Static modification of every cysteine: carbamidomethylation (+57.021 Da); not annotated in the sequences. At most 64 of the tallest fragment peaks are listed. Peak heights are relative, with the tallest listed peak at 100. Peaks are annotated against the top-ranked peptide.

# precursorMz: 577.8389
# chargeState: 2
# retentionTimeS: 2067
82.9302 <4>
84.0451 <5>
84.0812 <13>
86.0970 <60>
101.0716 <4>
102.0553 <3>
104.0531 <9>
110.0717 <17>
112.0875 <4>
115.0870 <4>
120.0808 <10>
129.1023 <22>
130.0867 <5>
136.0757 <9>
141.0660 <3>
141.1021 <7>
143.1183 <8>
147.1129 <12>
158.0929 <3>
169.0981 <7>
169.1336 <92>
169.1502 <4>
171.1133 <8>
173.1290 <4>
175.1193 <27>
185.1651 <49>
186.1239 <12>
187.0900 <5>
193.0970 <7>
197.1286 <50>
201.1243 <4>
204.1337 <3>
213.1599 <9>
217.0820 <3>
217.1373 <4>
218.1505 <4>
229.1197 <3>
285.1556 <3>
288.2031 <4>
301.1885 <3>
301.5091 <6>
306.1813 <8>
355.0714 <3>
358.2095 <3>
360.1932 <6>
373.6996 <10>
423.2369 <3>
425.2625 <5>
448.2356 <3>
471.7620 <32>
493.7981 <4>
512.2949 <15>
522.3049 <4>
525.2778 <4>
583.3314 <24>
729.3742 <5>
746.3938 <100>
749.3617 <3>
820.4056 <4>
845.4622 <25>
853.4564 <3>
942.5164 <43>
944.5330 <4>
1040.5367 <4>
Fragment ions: 86.0970 [L/I immonium], 110.0717 [H immonium], 112.0875 [R-NH3 immonium], 136.0757 [Y immonium], 158.0929 [y1-NH3], 169.1336 [internal PV-CO], 175.1193 [y1], 185.1651 [a2], 197.1286 [internal PV], 213.1599 [b2], 288.2031 [y2], 360.1932 [internal PVY], 373.6996 [y6²⁺], 423.2369 [y7²⁺], 425.2625 [y3], 471.7620 [y8²⁺], 512.2949 [y4], 583.3314 [y5], 729.3742 [y6-NH3], 746.3938 [y6], 845.4622 [y7], 942.5164 [y8]
Interpretation: VIPVYASHLR
Conf.: near certain, 99%
Also possible: none
Modified residues: none
Chemical formula: C54H87N15O13
Calculated monoisotopic mass: 1153.6608 Da
Mass error: +2.1 ppm
Cleavages seen: 8 of 9
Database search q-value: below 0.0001
Measured neutral mass: 1153.663 Da
Order taken from the database: V1-I2

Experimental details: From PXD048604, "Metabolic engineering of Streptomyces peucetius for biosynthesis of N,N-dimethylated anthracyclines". The sample originates from Streptomyces peucetius subsp. caesius. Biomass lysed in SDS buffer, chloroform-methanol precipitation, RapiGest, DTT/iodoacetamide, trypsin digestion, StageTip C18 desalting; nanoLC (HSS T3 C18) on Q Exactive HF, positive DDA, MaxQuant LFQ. Peptides were generated by digestion with trypsin. Instrument: Q Exactive HF; fragmentation: HCD.